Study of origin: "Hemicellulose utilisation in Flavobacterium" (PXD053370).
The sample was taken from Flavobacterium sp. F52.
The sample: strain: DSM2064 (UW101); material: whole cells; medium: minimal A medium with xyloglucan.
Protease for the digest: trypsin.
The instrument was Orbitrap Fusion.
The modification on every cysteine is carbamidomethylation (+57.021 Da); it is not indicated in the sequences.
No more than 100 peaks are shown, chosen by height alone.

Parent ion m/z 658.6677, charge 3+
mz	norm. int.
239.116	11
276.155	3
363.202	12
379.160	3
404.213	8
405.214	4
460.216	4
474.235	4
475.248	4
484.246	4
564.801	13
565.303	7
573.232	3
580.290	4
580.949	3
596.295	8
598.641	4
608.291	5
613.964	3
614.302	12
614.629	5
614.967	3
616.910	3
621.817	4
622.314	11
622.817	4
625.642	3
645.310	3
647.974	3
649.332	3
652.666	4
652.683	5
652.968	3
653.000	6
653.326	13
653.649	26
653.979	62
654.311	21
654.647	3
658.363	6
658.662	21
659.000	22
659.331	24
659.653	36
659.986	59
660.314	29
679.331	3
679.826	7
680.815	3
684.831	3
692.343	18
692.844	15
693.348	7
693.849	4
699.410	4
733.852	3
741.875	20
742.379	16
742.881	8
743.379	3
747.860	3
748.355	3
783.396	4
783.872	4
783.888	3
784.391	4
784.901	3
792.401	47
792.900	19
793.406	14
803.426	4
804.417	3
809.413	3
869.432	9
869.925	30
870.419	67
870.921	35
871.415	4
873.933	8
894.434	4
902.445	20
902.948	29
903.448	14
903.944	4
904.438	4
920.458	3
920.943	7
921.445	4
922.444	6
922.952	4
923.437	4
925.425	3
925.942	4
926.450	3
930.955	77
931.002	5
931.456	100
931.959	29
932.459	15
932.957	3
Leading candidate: IGGYTVSLNHENTLAGAEK (confident, 99%)
Theoretical neutral mass: 1972.9854 Da
Explained intensity: 49%
Bond coverage: 10 of 18
Explained peaks: y2 = 276.155; int. GGYT = 379.160; y4 = 404.213; y4 13C = 405.214; b5-H2O = 474.235; y5 = 475.248; parent-H2O 3+ = 652.666; parent-H2O 3+ 13C = 653.000; parent 3+ = 658.662; parent 3+ 13C = 659.000; parent 3+ 13C2 = 659.331; b13-H2O 2+ = 684.831; y13 2+ = 692.343; y13 2+ 13C = 692.844; y13 2+ 13C2 = 693.348; y13 2+ 13C3 = 693.849; y14 2+ = 741.875; y14 2+ 13C = 742.379; y14 2+ 13C2 = 742.881; y14 2+ 13C3 = 743.379; y15-H2O 2+ = 783.396; y15-NH3 2+ = 783.888; y15-NH3 2+ 13C = 784.391; y15 2+ = 792.401; y15 2+ 13C = 792.900; y15 2+ 13C2 = 793.406; y8 = 803.426; y16 2+ = 873.933; y17 2+ = 902.445; y17 2+ 13C = 902.948; y17 2+ 13C2 = 903.448; y17 2+ 13C3 = 903.944; y18-NH3 2+ = 922.444; y18-NH3 2+ 13C = 922.952; y18 2+ = 930.955; y18 2+ 13C = 931.456; y18 2+ 13C2 = 931.959; y18 2+ 13C3 = 932.459